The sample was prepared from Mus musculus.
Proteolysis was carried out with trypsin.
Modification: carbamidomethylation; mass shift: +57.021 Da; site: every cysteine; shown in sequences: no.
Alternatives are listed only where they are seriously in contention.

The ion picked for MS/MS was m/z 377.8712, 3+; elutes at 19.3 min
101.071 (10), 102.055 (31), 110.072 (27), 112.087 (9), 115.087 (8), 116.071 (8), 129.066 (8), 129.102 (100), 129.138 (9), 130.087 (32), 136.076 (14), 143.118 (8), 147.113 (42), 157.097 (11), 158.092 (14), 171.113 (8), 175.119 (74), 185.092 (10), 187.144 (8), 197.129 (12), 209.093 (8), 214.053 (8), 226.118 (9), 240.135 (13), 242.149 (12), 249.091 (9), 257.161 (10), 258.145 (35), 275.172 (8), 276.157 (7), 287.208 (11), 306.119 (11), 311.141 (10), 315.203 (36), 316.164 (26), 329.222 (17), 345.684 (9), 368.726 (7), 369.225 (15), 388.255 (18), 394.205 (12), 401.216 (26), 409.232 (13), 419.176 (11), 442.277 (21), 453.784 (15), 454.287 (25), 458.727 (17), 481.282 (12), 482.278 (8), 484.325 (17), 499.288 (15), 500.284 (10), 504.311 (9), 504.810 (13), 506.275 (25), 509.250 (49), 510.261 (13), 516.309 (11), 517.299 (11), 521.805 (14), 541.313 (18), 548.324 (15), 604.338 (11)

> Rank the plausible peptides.
NKPTSSELQK
Confidence: 99%
Other candidates: -

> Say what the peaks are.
{"Q immonium": 101.071, "E immonium": 102.055, "y1-H2O": 129.102, "y1-NH3": 130.087, "y1": 147.113, "b2-NH3": 226.118, "y2-H2O": 257.161, "y2-NH3": 258.145, "y2": 275.172, "y3": 388.255, "y4-H2O": 499.288, "y4": 517.299}